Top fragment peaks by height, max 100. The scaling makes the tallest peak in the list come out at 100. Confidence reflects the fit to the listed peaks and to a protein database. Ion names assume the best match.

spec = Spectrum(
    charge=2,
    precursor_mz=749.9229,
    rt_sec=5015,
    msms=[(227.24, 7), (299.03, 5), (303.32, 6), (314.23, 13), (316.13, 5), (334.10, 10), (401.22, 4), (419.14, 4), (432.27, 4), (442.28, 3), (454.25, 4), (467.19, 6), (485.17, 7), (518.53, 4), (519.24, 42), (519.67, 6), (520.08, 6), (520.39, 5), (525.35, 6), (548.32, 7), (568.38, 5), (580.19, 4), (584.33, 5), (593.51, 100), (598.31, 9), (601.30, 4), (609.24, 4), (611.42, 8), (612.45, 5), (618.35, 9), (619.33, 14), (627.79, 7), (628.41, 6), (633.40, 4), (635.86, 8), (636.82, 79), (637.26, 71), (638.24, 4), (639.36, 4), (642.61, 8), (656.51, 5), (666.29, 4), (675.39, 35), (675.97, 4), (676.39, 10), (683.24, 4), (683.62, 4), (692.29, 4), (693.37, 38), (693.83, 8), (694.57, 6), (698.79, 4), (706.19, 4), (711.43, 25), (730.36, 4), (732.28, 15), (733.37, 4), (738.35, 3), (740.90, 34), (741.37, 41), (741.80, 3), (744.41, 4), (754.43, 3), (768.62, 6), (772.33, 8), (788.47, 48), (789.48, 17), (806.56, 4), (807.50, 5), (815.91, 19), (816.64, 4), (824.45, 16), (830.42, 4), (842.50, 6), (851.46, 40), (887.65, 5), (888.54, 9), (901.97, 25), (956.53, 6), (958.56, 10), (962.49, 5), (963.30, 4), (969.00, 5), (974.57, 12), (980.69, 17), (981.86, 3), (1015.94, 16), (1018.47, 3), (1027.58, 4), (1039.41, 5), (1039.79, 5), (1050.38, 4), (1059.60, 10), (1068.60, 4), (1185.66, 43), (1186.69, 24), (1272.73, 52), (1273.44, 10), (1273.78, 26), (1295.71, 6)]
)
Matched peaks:
227.24,b2
303.32,y3
314.23,b3
432.27,y4
519.24,y5
525.35,b5
593.51,y12^2
601.30,y6-NH3
618.35,y6
636.82,y13^2
675.39,y7
693.37,y14^2 or b7-H2O
711.43,b7
741.37,precursor-H2O^2
788.47,y8
789.48,y8+i
806.56,b8-H2O
807.50,b8-NH3
824.45,b8
956.53,y10-H2O
962.49,b10-H2O
963.30,b10-H2O+i
974.57,y10
980.69,b10
981.86,b10+i
1185.66,y12
1186.69,y12+i
1272.73,y13
1295.71,b13
Candidate peptides:
* LISPNSVIGVSEVGK, 99%
PTMs: none
Precursor error: -6.0 ppm
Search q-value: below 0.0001
Protein match: Vesicle-fusing ATPase (AB1Y20_018305, A0AB34JP80)
Species: Prymnesium parvum
Stretches of unproven order: P4-N5, S6-V7, G14-K15

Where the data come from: The sample analysed here came from Prymnesium parvum. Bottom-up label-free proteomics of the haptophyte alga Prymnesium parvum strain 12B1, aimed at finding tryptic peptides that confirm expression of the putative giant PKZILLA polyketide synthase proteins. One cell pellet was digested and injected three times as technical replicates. Sample details: strain: 12B1; material: lyophilized cell pellet; extract: tryptic peptides (urea/SDS lysate). The digestion used trypsin. Instrument used: Orbitrap Fusion. Fragmentation used: CID. Fragment m/z values are accurate only to about 0.5.